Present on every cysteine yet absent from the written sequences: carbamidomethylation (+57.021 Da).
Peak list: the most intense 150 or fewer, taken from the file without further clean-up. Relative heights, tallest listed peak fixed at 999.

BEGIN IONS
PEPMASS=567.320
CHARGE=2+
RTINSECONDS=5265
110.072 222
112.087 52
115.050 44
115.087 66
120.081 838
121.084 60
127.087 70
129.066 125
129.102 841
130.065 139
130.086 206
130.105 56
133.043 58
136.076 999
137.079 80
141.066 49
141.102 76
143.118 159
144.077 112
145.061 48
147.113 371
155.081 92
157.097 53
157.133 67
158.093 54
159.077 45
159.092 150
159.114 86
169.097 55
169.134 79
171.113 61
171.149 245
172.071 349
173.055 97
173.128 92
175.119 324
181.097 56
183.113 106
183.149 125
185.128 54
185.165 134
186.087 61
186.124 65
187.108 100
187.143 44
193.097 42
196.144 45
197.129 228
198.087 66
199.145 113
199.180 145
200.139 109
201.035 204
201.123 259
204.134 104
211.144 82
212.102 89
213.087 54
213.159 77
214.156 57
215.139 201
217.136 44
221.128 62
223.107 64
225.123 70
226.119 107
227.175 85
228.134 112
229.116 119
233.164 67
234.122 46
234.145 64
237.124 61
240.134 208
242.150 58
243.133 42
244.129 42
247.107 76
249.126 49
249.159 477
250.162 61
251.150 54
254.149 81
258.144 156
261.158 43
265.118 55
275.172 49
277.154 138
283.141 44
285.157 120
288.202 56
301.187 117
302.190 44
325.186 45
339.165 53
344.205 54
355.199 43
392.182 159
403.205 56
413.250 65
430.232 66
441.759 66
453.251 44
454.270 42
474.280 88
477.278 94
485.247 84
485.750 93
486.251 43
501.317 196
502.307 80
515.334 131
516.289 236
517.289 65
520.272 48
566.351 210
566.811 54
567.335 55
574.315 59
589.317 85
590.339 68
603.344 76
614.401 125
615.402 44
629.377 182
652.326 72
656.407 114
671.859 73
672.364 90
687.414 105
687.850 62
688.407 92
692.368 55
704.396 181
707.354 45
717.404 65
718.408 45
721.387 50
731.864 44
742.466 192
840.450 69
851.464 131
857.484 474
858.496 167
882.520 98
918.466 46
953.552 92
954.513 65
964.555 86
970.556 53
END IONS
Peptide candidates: {"YLDLILNNR": "very high"}
Explained intensity: 20%
From protein: Lysine--tRNA ligase (GEV33_006401, A0A8J6HKN8)
Precursor neutral mass: 1132.625 Da
Residues whose order the peaks leave open: Y1-L2
Fragment annotation: 175.12 (y1 +R); 403.21 (y3 +NN); 516.29 (y4 +L); 629.38 (y5 +I); 857.48 (y7 +DL); 277.15 (b2 +YL); 392.18 (b3 +D); 158.09 (y1-NH3); 477.28 (y8-NH3^2); 249.16 (a2); 112.09 (R-NH3 immonium); 136.08 (Y immonium); 137.08 (Y immonium M+1); 250.16 (a2 M+1); 517.29 (y4 M+1)

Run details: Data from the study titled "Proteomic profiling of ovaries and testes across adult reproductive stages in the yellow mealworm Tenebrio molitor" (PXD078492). Sample origin: Tenebrio molitor. Sample details: material: ovary; time: 1 days post-eclosion. Digestion was done with trypsin. The fragmentation method was HCD, and the measurements were made on Q Exactive HF.